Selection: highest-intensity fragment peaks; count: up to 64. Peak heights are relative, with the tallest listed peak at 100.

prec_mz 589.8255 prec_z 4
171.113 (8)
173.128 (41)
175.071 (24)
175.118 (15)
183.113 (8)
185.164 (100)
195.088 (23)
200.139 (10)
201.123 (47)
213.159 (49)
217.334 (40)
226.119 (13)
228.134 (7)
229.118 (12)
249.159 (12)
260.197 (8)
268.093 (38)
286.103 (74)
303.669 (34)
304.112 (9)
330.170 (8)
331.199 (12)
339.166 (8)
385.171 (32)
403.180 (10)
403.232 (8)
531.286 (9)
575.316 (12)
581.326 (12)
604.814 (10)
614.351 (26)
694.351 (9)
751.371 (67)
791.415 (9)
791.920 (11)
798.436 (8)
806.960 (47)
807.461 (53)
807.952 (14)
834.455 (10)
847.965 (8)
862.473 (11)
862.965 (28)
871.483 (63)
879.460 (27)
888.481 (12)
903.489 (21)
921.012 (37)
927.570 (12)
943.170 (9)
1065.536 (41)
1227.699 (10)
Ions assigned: 260.197 = y2 | 927.570 = y8 | 806.960 = y16²⁺ | 871.483 = y17²⁺ | 581.326 = y17³⁺ | 921.012 = y18²⁺ | 614.351 = y18³⁺ | 304.112 = b3 | 403.180 = b4 | 798.436 = y16-NH3²⁺ | 862.473 = y17-H2O²⁺ | 862.965 = y17-NH3²⁺ | 286.103 = b3-H2O | 385.171 = b4-H2O | 175.071 = a2 | 807.461 = y16²⁺ 13C
Peptide: DSTVIVEGSGGKEAVANRVNLIK (probable, 90%)
PTMs: none
Share of listed intensity explained: 37%
Backbone bonds with an ion: 7 of 22
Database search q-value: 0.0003
Organism: Streptococcus mutans
Observed mass: 2355.273 Da
Order not shown by the fragments: D1-T3, G8-V15, A16-L21, I22-K23
Likely interfering peptide: GLGHTGGTLDKLESIKGYQVER (4+, m/z 590.31): 171.113 = b2 | 175.118 = y1 | 228.134 = b3 | 403.232 = y3 | 531.286 = y4 | 694.351 = y5 | 751.371 = y6

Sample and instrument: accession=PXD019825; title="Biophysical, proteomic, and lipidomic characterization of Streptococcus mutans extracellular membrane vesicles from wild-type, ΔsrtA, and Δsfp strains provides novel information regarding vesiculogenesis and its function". Taxonomy: Streptococcus mutans serotype C. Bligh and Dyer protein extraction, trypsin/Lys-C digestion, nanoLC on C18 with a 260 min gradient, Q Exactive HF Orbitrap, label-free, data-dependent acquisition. Experimental condition: material: cytoplasmic membrane; medium: Terleckyj defined medium; genotype: wild type. The protease used was trypsin. Spectrometer: Q Exactive HF.